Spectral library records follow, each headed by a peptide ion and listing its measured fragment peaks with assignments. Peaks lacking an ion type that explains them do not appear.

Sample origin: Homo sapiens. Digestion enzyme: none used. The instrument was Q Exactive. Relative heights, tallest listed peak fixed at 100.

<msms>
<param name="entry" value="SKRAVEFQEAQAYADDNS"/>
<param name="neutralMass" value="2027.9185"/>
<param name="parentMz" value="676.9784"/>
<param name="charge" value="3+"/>
<msms>
<ion Mz="120.079" intensity="8.4" assignment="immonium F"/>
<ion Mz="136.076" intensity="17.4" assignment="immonium Y"/>
<ion Mz="203.066" intensity="15.2" assignment="y2-17"/>
<ion Mz="220.092" intensity="7.3" assignment="y2"/>
<ion Mz="302.099" intensity="9.3" assignment="internal ADD"/>
<ion Mz="318.093" intensity="8.7" assignment="y3-17"/>
<ion Mz="433.120" intensity="8.2" assignment="y4-17"/>
<ion Mz="504.158" intensity="7.9" assignment="y5-17"/>
<ion Mz="564.793" intensity="6.9" assignment="b10-18^2"/>
<ion Mz="628.831" intensity="7.0" assignment="b11-18^2"/>
<ion Mz="664.837" intensity="9.1" assignment="b12-17^2"/>
<ion Mz="790.387" intensity="7.5" assignment="b14^2"/>
<ion Mz="818.457" intensity="8.6" assignment="b7"/>
<ion Mz="905.439" intensity="9.8" assignment="b16^2"/>
<ion Mz="946.501" intensity="10.5" assignment="b8"/>
<ion Mz="962.937" intensity="6.8" assignment="y17-17^2"/>
<ion Mz="1075.556" intensity="39.0" assignment="b9"/>
<ion Mz="1146.585" intensity="36.3" assignment="b10"/>
<ion Mz="1274.642" intensity="48.0" assignment="b11"/>
<ion Mz="1345.694" intensity="100.0" assignment="b12"/>
<ion Mz="1508.748" intensity="25.3" assignment="b13"/>
</msms>
</msms>
Confidence: confident, 99%

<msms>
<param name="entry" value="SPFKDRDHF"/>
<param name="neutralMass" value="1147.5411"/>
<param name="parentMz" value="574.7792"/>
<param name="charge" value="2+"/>
<msms>
<ion Mz="157.097" intensity="23.1" assignment="a2"/>
<ion Mz="166.086" intensity="2.7" assignment="y1"/>
<ion Mz="185.092" intensity="20.7" assignment="b2"/>
<ion Mz="217.133" intensity="4.4" assignment="internal PF-28"/>
<ion Mz="245.128" intensity="2.7" assignment="internal PF"/>
<ion Mz="276.170" intensity="2.1" assignment="internal FK"/>
<ion Mz="303.145" intensity="13.4" assignment="y2"/>
<ion Mz="314.149" intensity="8.3" assignment="b3-18"/>
<ion Mz="332.161" intensity="6.1" assignment="b3"/>
<ion Mz="557.273" intensity="3.2" assignment="b5-18"/>
<ion Mz="689.299" intensity="33.6" assignment="y5"/>
<ion Mz="731.382" intensity="2.5" assignment="b6"/>
<ion Mz="759.381" intensity="3.1" assignment="internal PFKDRD"/>
<ion Mz="799.382" intensity="18.2" assignment="y6-18"/>
<ion Mz="817.393" intensity="70.7" assignment="y6"/>
<ion Mz="828.391" intensity="1.7" assignment="b7-18"/>
<ion Mz="846.409" intensity="32.1" assignment="b7"/>
<ion Mz="946.454" intensity="8.9" assignment="y7-18"/>
<ion Mz="947.444" intensity="5.0" assignment="y7-17"/>
<ion Mz="955.468" intensity="33.7" assignment="a8"/>
<ion Mz="964.462" intensity="100.0" assignment="y7"/>
<ion Mz="983.474" intensity="74.7" assignment="b8"/>
<ion Mz="1043.500" intensity="15.4" assignment="y8-18"/>
<ion Mz="1061.511" intensity="63.6" assignment="y8"/>
</msms>
</msms>
Confidence: confident, 99%

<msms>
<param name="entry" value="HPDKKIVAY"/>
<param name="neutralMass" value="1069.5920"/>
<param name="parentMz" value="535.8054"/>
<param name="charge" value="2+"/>
<msms>
<ion Mz="136.076" intensity="7.4" assignment="immonium Y"/>
<ion Mz="182.081" intensity="19.3" assignment="y1"/>
<ion Mz="235.119" intensity="25.8" assignment="b2"/>
<ion Mz="253.118" intensity="20.3" assignment="y2"/>
<ion Mz="332.135" intensity="9.4" assignment="b3-18"/>
<ion Mz="341.181" intensity="5.5" assignment="internal PDK"/>
<ion Mz="469.277" intensity="7.6" assignment="internal PDKK"/>
<ion Mz="582.363" intensity="18.6" assignment="internal PDKKI"/>
<ion Mz="588.327" intensity="5.1" assignment="b5-18"/>
<ion Mz="593.363" intensity="4.6" assignment="y5"/>
<ion Mz="606.335" intensity="3.2" assignment="b5"/>
<ion Mz="681.429" intensity="34.3" assignment="internal PDKKIV"/>
<ion Mz="691.423" intensity="8.2" assignment="a6"/>
<ion Mz="701.409" intensity="19.2" assignment="b6-18"/>
<ion Mz="719.416" intensity="16.7" assignment="b6"/>
<ion Mz="721.459" intensity="10.4" assignment="y6"/>
<ion Mz="790.493" intensity="15.4" assignment="a7"/>
<ion Mz="800.479" intensity="20.2" assignment="b7-18"/>
<ion Mz="818.484" intensity="44.4" assignment="b7"/>
<ion Mz="836.487" intensity="11.3" assignment="y7"/>
<ion Mz="871.518" intensity="20.9" assignment="b8-18"/>
<ion Mz="915.533" intensity="3.3" assignment="y8-18"/>
<ion Mz="933.542" intensity="83.5" assignment="y8"/>
<ion Mz="1070.600" intensity="100.0" assignment="p"/>
</msms>
</msms>
Confidence: confident, 99%